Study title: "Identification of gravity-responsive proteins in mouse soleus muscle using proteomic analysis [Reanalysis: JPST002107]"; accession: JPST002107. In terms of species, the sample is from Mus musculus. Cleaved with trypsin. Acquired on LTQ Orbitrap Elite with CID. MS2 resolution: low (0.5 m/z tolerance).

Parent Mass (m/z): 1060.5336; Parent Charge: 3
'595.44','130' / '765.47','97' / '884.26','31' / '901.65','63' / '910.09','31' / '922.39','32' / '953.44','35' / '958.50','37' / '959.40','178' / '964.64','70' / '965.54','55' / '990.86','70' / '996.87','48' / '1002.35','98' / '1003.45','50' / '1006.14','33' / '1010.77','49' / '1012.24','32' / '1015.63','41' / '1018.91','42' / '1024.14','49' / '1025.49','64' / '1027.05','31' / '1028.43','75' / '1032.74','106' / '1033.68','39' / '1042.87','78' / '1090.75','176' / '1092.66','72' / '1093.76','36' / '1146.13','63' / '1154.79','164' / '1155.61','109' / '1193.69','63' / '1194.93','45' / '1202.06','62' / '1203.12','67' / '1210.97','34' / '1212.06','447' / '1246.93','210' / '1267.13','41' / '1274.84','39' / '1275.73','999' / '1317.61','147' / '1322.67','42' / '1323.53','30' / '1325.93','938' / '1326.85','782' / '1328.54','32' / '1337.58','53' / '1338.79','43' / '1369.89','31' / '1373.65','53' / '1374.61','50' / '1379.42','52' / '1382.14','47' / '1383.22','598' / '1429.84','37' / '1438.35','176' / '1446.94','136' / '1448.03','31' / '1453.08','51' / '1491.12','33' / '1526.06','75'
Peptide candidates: {"SSIQITGALEDQMNQLKQ(+0.98)YEHNIINYK": "speculative, 30%", "SSIQITGALEDQMNQLKQYEHNIIN(+0.98)YK": "speculative, 20%", "SSIQITGALEDQMNQLKQYEHN(+0.98)IINYK": "speculative, 20%", "SSIQITGALEDQMNQLKQYEHNIINYK at M+1": "speculative, 10%"}
Identified fragments under the best match:
901.65,y7
1032.74,y16 2+
1090.75,y17 2+
1154.79,y18 2+
1193.69,y9
1212.06,y19 2+
1246.93,y20 2+
1275.73,y21 2+
1317.61,y22-NH3 2+ or y22-H2O 2+
1322.67,y10
1323.53,y10 isotope
1325.93,y22 2+
1446.94,y24 2+